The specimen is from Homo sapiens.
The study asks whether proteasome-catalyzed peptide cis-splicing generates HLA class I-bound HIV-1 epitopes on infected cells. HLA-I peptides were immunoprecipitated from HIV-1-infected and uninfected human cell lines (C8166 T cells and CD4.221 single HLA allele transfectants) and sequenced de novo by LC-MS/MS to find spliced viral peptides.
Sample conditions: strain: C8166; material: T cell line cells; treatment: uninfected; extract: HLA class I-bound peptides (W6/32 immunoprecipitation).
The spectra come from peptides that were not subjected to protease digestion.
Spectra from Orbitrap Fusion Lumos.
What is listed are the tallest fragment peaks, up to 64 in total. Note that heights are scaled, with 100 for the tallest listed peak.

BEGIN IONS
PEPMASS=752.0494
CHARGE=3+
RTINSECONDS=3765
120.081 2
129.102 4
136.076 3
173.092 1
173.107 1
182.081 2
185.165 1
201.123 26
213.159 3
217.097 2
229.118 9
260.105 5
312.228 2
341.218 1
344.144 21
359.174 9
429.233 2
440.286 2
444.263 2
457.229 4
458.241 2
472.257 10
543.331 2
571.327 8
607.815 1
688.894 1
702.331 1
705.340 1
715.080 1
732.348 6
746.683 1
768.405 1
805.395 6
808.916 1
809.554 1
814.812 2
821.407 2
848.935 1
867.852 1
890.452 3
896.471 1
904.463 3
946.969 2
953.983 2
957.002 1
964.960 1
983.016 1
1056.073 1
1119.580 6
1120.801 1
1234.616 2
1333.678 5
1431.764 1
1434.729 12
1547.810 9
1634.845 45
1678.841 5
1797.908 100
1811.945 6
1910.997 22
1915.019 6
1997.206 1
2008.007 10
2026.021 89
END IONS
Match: DIDIYSLTVDSKVSSRFAHT
Match probability: 99%
Runners-up: -
Modified residues: none; Elemental formula: C99H156N26O34; Theoretical neutral mass: 2253.1277 Da; Intensity explained: 77%; Cleavages seen: 12 of 19; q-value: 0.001; Stretches of unproven order: D1-I2, S11-K12, S14-R16, F17-T20
Fragment annotation: 1797.91 y16 | 2026.02 y18 | 1634.85 y15 | 201.12 a2 | 1911.00 y17 | 344.14 b3 | 1434.73 y13 | 2008.01 y18-H2O | 229.12 b2 | 1547.81 y14 | 805.40 y7 | 1119.58 y10 | 1333.68 y12 | 457.23 b4 | 890.45 b16++ | 136.08 Y immonium | 904.46 y8 | 1234.62 y11 | 429.23 a4 | 120.08 F immonium | 808.92 y15-H2O++